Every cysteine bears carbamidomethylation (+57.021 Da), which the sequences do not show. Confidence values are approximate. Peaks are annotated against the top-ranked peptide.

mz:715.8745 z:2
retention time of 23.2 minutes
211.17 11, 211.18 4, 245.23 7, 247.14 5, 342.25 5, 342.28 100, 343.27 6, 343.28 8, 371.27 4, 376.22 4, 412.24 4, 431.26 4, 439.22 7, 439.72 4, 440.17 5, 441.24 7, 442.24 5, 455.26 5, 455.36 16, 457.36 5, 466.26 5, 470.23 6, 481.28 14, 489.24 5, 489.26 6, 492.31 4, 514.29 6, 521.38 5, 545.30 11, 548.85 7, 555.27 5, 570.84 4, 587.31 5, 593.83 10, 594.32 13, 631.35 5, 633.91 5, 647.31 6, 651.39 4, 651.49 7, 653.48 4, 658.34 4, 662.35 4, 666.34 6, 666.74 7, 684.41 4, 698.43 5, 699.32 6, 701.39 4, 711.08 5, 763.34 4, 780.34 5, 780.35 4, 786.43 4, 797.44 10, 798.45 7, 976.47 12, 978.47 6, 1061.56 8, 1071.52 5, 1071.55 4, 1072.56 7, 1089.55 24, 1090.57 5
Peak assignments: 245.23 (y2), 342.28 (y3), 455.36 (y4), 545.30 (b9++), 593.83 (b10++), 763.34 (b6-NH3), 780.34 (b6), 976.47 (b8), 1061.56 (a9), 1071.52 (b9-H2O), 1072.56 (b9-NH3), 1089.55 (b9), 1090.57 (b9 isotope)
Rank 1: EYKDDEPVLPIL [0.99]
Mods: none
Theoretical neutral mass: 1429.7341 Da
Error: +0.3 ppm
Bond coverage: 4 of 11
Taxon: Saccharomyces cerevisiae
Observed mass: 1429.734 Da
Termini: one end was not made by the enzyme
Order taken from the database: E1-E6, P7-V8

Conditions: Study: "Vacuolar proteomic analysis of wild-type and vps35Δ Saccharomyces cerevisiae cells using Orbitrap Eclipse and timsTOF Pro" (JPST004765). The origin of the sample is Saccharomyces cerevisiae. Sample details: strain: BY4741; material: isolated vacuoles; genotype: wild type; time: stationary phase. Enzyme: trypsin. Fragments were measured at unit resolution, so match them within 0.5 m/z.